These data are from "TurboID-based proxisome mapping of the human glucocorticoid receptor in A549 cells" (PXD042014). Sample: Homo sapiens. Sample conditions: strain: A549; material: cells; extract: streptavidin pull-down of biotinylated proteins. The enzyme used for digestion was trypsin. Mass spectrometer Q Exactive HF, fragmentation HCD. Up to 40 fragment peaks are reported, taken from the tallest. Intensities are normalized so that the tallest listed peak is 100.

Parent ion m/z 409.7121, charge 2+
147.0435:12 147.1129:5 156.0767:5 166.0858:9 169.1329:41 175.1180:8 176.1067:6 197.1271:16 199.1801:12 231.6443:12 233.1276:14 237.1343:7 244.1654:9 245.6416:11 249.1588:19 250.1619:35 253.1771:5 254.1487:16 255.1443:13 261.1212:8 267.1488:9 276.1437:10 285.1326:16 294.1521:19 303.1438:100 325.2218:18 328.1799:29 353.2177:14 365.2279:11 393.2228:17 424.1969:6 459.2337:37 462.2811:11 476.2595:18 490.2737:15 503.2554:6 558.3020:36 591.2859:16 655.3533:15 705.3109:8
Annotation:
ion	m/z
y1	166.0858
y2	303.1438
y4	459.2337
y5	558.3020
y6	655.3533
y6^2	328.1799
b2	261.1212
y2-H2O	285.1326
a2	233.1276
internal PVG	254.1487
internal GVH	294.1521
internal PVGV	353.2177
internal VGVH	393.2228
internal PVGVH	490.2737
Ranked matches:
1. YPVGVHF (confidence 0.99)
Theoretical neutral mass: 817.4123 Da
Mass error: -3.2 ppm
Backbone bonds with an ion: 5 of 6
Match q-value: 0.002
Protein's organism: Homo sapiens
Precursor neutral mass: 817.410 Da